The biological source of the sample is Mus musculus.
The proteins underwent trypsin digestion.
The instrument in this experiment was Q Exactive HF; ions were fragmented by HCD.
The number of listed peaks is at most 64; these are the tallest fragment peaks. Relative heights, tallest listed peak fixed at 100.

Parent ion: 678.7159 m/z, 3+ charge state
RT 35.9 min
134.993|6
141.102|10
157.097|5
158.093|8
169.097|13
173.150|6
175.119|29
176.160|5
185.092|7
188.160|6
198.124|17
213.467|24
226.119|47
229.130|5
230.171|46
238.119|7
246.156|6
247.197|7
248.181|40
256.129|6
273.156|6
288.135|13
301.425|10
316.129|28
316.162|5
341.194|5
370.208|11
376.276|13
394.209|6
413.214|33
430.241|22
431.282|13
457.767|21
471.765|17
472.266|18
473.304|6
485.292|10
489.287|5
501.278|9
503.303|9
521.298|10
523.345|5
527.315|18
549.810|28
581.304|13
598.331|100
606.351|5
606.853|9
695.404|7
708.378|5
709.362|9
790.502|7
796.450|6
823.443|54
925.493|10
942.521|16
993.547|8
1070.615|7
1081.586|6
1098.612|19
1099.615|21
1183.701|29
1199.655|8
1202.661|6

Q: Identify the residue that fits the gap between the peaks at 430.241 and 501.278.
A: The two peaks differ by 71.037; this matches alanine (A), residue mass 71.037.

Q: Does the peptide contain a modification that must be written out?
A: Yes. Modification list: a TMT 6/10/11-plex tag on the N-terminus.

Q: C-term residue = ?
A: Arginine (R).

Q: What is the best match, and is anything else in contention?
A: (tmt)-SRAPATEVGLPQPAPSAR
Confidence in the match: near certain

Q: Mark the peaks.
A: 598.331 y6 | 823.443 y8 | 226.119 int(PQ) | 230.171 whole tag | 413.214 y4-NH3 | 175.119 y1 | 549.810 b9^2 | 430.241 y4 | 1099.615 b9 13C | 1098.612 b9 | 472.266 b7^2 13C | 527.315 b3-NH3 | 198.124 int(PQ-CO) | 471.765 b7^2 | 942.521 b7 | 169.097 int(AP) | 581.304 y6-NH3 | 141.102 int(AP-CO) | 521.298 b8^2 | 925.493 b7-NH3 | 709.362 y7-NH3 | 501.278 y5 | 158.093 y1-NH3 | 993.547 y10 | 695.404 b5-NH3 | 238.119 int(APS-H2O) | 1070.615 a9 | 185.092 int(PS) | 394.209 int(PQPA) | 1081.586 b9-NH3 | 256.129 int(APS) | 796.450 b6-NH3 | 473.304 b2 | 246.156 y2 | 606.351 b10^2 | 708.378 y7-H2O | 316.162 y3-NH3 | 157.097 int(VG) | 229.130 y2-NH3

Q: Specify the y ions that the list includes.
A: y1, y2, y4, y5, y6, y8 and y10.

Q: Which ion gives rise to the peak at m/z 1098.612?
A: It is b9 at m/z 1098.612: the first 9 residues (SRAPATEVG), charge 1+.

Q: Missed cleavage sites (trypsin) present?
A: The chain stayed uncut after R2, which makes 1.